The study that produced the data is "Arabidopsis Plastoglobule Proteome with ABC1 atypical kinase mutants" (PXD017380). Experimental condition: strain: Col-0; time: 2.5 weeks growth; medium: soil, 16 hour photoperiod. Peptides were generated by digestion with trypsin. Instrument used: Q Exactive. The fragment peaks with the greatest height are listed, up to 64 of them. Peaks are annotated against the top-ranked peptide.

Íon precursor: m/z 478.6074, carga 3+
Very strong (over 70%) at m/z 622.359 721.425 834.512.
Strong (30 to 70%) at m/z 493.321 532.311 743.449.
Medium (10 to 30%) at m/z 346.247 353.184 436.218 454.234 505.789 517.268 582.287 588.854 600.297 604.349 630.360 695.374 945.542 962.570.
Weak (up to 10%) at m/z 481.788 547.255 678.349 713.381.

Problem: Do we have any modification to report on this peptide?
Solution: The answer is no.

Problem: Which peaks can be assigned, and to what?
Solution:
y3: 346.247
b3-H2O: 353.184
b4-H2O: 454.234
y8 2+: 481.788
y4: 493.321
y9 2+: 532.311
b5-H2O: 582.287
y10 2+: 588.854
b5: 600.297
y5-H2O: 604.349
y5: 622.359
b6-H2O: 695.374
b6: 713.381
y6: 721.425
y7: 834.512
y8-NH3: 945.542
y8: 962.570

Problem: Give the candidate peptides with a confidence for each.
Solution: {"EQLTQLVEFAKK": "almost certain"}

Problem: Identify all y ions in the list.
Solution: y3, y4, y5, y6, y7, y8, y9 and y10.